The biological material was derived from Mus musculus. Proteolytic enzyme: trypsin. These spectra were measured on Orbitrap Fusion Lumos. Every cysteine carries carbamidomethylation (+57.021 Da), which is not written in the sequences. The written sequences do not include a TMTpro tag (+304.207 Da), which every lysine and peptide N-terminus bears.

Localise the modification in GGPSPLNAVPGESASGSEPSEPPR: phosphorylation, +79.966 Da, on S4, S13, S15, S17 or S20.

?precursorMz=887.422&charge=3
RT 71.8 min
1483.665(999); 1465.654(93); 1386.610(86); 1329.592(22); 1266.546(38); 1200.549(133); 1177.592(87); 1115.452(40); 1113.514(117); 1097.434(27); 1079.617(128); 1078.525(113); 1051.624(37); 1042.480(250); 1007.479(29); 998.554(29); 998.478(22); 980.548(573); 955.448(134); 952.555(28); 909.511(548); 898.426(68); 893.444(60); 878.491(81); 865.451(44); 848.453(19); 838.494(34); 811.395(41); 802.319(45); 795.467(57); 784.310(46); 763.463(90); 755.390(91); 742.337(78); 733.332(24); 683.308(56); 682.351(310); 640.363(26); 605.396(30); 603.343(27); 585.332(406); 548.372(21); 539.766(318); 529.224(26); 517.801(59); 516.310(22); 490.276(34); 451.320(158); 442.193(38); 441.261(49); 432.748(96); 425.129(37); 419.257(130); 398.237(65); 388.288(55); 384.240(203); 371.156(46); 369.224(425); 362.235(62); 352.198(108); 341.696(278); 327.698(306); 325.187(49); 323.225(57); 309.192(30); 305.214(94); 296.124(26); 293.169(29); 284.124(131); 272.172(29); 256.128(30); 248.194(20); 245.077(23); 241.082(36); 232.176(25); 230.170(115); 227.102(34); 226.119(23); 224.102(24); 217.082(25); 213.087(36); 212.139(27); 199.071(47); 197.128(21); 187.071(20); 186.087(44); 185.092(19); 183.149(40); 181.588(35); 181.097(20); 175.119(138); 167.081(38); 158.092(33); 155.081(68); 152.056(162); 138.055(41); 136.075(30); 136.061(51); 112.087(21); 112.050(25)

The site is S4: GGPS[+79.9663]PLNAVPGESASGSEPSEPPR. The assignment to S4 agrees with b8+ at 1078.525, y12+ at 1200.549 and y15+ at 1483.665, while the assignment to S13 does not. With the modification on S4 there is a fit to y10+ at 1042.480, y12+ at 1200.549 and y15+ at 1483.665; with it on S15 there is not. Fits S4, not S17: y9+ at 955.448, y10+ at 1042.480 and y15+ at 1483.665.

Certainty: secure
Matched peaks: 175.119 y1+, 272.172 y2+, 369.224 y3+, 682.351 y6+, 811.395 y7+, 898.426 y8+, 955.448 y9+, 1042.480 y10+, 1113.514 y11+, 1200.549 y12+, 1329.592 y13+, 1386.610 y14+, 1483.665 y15+, 742.337 y15++, 362.235 b1+, 419.257 b2+, 516.310 b3+, 683.308 b4+, 893.444 b6+, 1007.479 b7+, 1078.525 b8+, 1177.592 b9+, 158.092 y1-NH3+, 352.198 y3-NH3+, 1465.654 y15-H2O+, 733.332 y15-H2O++, 585.332 b4-H3PO4+, 795.467 b6-H3PO4+, 909.511 b7-H3PO4+, 980.548 b8-H3PO4+, 1079.617 b9-H3PO4+, 865.451 a6+, 155.081 int(GP), 167.081 int(PS-H2O), 185.092 int(PS), 186.087 int(NA), 187.071 int(GE), 197.128 int(VP), 199.071 int(ES-H2O), 217.082 int(ES), 227.102 int(EP), 284.124 int(PGE), 325.187 int(PLN), 371.156 int(PGES), 398.237 int(LNAV), 442.193 int(PGESA), 529.224 int(PGESAS), 112.087 imm. R-NH3, 305.214 intact tag